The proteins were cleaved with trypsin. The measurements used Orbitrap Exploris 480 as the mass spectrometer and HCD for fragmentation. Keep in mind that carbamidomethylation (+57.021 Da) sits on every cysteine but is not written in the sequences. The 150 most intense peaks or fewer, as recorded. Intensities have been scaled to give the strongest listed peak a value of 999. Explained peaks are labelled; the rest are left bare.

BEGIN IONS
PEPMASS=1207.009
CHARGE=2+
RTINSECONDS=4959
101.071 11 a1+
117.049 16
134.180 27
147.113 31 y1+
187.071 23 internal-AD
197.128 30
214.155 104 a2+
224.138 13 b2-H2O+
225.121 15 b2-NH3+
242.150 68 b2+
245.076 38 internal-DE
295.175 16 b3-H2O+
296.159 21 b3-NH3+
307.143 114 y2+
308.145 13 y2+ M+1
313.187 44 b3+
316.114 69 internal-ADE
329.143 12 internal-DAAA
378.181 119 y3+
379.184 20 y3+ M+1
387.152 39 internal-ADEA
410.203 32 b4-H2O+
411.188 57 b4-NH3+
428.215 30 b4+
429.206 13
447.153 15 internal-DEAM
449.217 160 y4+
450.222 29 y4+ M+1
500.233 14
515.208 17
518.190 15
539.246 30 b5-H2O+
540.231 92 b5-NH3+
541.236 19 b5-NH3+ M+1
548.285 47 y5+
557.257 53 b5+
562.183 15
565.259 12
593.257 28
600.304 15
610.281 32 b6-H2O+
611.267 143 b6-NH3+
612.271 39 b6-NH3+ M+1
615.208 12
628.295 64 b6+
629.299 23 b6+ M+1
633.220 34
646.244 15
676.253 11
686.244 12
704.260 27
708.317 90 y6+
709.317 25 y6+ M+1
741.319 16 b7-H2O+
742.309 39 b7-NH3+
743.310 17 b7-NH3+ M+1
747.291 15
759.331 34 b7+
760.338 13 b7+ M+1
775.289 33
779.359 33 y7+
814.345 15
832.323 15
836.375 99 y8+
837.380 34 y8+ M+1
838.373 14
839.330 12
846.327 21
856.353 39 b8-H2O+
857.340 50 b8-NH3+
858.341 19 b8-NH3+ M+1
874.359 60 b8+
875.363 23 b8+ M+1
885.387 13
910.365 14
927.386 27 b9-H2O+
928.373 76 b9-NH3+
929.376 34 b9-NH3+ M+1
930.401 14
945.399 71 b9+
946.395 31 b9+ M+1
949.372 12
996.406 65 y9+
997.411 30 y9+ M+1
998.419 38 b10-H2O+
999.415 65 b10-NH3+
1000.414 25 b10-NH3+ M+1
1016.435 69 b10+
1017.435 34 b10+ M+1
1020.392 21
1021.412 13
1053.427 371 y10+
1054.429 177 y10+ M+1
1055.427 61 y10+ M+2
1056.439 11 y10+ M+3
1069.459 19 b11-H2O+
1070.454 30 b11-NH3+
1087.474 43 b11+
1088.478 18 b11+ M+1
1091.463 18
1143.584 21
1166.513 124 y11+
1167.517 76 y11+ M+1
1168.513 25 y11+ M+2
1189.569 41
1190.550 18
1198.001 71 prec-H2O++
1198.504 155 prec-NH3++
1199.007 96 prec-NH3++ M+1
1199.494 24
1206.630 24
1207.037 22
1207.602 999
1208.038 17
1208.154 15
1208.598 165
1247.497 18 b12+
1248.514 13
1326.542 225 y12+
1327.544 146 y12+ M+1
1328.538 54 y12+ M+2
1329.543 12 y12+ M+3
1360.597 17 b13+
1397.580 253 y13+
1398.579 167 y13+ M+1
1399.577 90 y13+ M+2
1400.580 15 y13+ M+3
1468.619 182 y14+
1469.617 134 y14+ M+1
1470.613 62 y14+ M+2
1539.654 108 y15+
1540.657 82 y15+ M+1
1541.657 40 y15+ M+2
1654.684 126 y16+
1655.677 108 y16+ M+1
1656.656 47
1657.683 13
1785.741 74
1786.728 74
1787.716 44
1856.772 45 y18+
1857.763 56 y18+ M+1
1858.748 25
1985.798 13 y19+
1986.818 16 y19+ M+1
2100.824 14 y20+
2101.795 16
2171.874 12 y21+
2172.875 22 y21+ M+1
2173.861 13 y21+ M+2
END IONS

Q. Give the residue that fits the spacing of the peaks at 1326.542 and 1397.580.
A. Gap: 71.038 | Match: alanine (A) | Residue mass: 71.037

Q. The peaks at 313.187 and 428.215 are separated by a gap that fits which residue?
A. Difference 115.028, in line with aspartate (D) (residue mass 115.027).

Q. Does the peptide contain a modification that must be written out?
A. Nope.

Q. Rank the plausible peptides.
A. QIADEAMDAAACIGCGACVAACK (confidence 0.99)

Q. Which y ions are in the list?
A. y1, y2, y3, y4, y5, y6, y7, y8, y9, y10, y11, y12, y13, y14, y15, y16, y18, y19, y20 and y21.

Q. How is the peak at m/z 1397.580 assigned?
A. The peak at m/z 1397.580 is y13+: the last 13 residues (ACIGCGACVAACK), charge 1+.

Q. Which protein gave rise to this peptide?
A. Succinate dehydrogenase/fumarate reductase iron-sulfur subunit (DW712_13520, A0A3E4I9B3, Bacteroides intestinalis), residues 152 to 174 (other genes whose proteins hold it: 1).

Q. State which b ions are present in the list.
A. b2, b3, b4, b5, b6, b7, b8, b9, b10, b11, b12 and b13.